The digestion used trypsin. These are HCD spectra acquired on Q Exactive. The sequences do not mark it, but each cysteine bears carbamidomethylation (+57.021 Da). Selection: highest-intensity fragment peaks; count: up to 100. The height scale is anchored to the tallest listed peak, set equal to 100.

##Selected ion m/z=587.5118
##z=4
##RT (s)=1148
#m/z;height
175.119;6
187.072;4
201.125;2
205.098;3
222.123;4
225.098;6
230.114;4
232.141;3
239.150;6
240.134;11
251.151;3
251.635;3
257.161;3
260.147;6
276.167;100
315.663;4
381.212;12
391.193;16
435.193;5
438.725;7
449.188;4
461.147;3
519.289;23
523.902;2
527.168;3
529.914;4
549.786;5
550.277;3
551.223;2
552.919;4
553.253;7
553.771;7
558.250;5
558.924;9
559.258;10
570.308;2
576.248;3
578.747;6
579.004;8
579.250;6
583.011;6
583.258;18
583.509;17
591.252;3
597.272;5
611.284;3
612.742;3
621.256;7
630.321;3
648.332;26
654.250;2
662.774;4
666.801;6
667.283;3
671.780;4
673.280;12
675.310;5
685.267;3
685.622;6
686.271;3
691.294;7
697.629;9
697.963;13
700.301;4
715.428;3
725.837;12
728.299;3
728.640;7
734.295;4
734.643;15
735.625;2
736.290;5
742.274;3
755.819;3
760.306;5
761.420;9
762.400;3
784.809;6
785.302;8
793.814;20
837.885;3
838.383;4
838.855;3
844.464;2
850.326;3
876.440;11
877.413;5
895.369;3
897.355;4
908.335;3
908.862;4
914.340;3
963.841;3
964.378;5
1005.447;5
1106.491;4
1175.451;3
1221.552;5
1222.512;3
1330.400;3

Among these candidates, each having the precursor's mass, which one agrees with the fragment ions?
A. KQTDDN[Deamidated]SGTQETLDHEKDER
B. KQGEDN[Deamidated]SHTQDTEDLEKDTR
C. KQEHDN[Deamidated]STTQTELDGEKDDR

Candidate B. Series b and y, matched ions: 3 for A, 29 for B and 3 for C.

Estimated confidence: 0.99
Peak assignments: 175.119 [y1] | 187.072 [int. GE] | 225.098 [int. SH] | 230.114 [int. TQ] | 239.150 [b2-H2O] | 240.134 [b2-NH3] | 251.635 [y4-NH3++] | 257.161 [b2] | 260.147 [y4++] | 276.167 [y2] | 315.663 [y5-H2O++] | 381.212 [y6++] | 391.193 [y3] | 438.725 [y7++] | 449.188 [b8++] | 519.289 [y4] | 529.914 [y13+++] | 553.771 [y9++] | 558.250 [b5] | 558.924 [y14+++] | 559.258 [y14+++ 13C] | 583.011 [precursor-H2O++++] | 583.258 [precursor-NH3++++] | 583.509 [precursor-NH3++++ 13C] | 597.272 [y15+++] | 611.284 [y10++] | 612.742 [b11-NH3++] | 621.256 [b11++] | 630.321 [y5-H2O] | 648.332 [y5] | 662.774 [b12-H2O++] | 666.801 [y11-NH3++] | 671.780 [b12++] | 673.280 [b6] | 675.310 [y11++] | 691.294 [b18+++] | 697.629 [y18+++] | 697.963 [y18+++ 13C] | 725.837 [y12++] | 760.306 [b7] | 761.420 [y6] | 784.809 [b14-H2O++] | 785.302 [b14-NH3++] | 793.814 [b14++] | 837.885 [y14++] | 838.383 [y14++ 13C] | 876.440 [y7] | 1221.552 [y10]